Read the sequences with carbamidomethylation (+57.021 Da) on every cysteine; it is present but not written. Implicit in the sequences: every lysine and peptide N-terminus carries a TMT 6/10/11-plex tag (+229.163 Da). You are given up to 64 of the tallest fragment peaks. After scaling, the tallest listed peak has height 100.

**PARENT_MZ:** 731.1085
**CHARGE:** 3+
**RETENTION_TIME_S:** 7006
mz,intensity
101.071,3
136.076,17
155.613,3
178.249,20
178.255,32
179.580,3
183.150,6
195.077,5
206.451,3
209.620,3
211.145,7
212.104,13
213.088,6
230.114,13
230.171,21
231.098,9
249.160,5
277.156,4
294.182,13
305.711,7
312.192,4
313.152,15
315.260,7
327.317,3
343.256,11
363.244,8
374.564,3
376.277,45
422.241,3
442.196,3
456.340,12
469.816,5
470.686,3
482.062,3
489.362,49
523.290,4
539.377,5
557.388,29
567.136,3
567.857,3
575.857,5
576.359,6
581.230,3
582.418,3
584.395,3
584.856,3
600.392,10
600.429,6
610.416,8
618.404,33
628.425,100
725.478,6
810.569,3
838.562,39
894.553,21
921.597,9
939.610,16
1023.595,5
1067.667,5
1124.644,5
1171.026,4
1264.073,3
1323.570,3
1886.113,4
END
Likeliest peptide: LLTAPLTQTEYLELK, probability 0.99
PTMs: only the fixed ones | Precursor error: +5.5 ppm | Backbone bonds with an ion: 13 of 14 | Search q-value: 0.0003 | Species: Desulfitobacterium hafniense
Matched peaks:
628.425 → b4
489.362 → y2
376.277 → y1
838.562 → b6
618.404 → y3
557.388 → b3
230.171 → whole tag
894.553 → y5
136.076 → imm(Y)
939.610 → b7
230.114 → int TQ
294.182 → int PLT-H2O
212.104 → int TQ-H2O
456.340 → b2
343.256 → b1
600.392 → y3-H2O
921.597 → b7-H2O
231.098 → int TE
610.416 → b4-H2O
211.145 → int PL
315.260 → a1
725.478 → b5
600.429 → a4
213.088 → int TE-H2O
183.150 → int PL-CO
539.377 → b3-H2O
1023.595 → y6
249.160 → int YL-CO
1067.667 → b8
1124.644 → y7
277.156 → int YL
312.192 → int PLT
810.569 → a6
101.071 → imm(Q)

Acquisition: This sample is of Desulfitobacterium hafniense DCB-2 origin. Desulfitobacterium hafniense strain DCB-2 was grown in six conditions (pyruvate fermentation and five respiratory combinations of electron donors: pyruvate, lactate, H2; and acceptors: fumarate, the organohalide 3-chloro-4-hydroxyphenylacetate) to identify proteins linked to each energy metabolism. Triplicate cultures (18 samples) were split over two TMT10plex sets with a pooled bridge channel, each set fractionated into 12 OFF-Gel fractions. Experimental condition: strain: DCB-2; material: cells; extract: OFF-Gel peptide fraction; fraction: 03. Proteins were digested with trypsin. The mass spectrometer used was Orbitrap Fusion Lumos, with HCD as the fragmentation method.